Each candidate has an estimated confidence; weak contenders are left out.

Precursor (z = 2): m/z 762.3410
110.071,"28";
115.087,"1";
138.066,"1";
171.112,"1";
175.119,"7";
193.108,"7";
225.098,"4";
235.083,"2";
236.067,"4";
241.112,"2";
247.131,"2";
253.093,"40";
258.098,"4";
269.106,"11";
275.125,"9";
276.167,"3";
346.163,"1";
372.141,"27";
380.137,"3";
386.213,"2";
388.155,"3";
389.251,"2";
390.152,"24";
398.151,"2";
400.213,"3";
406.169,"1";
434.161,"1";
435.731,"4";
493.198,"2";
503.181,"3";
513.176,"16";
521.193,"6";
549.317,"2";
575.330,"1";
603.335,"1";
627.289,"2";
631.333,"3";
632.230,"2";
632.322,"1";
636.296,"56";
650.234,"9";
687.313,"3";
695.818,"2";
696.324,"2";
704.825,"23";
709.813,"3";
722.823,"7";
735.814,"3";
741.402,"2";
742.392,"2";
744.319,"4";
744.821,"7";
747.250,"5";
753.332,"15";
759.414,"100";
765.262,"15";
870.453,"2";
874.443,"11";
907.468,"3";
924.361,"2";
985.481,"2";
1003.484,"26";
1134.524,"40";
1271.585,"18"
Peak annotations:
y1 +R 175.12
y2 +T 276.17
y3 +I 389.25
y4 +W 575.33
y6 +PS 759.41
y7 +D 874.44
y8 +E 1003.48
y9 +M 1134.52
y10 +H 1271.59
y10(2+) 636.30
y11(2+) +H 704.83
b2 +DH 253.09
b3 +H 390.15
b4 +M 521.19
b5 +E 650.23
b6 +D 765.26
y6-H2O 741.40
y6-NH3 742.39
y8-H2O 985.48
y10-H2O(2+) 627.29
y11-H2O(2+) 695.82
b2-H2O 235.08
b3-H2O 372.14
b4-H2O 503.18
b5-H2O 632.23
b6-H2O 747.25
a2 225.10
a4 493.20
precursor-H2O(2+) 753.33
int(HM-CO) 241.11
int(HH-CO) 247.13
int(HM) 269.11
int(HH) 275.13
int(HME-H2O) 380.14
int(HME) 398.15
int(HMED) 513.18
Imm-H 110.07
y11-H2O(2+)+i 696.32
ID: DHHMEDPSWITR
Chance of being right: 0.99
Modifications: none
Formula: C65H94N20O21S
Calculated mass: 1522.6623 Da
Precursor mass error: +3.4 ppm
Bonds covered: 10 of 11
Protein's organism: Homo sapiens
Measured neutral mass: 1522.667 Da
Order not fixed by the main ion series: P7-S8

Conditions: The sample was taken from Homo sapiens. The proteins had been digested by trypsin. Fragmented by HCD.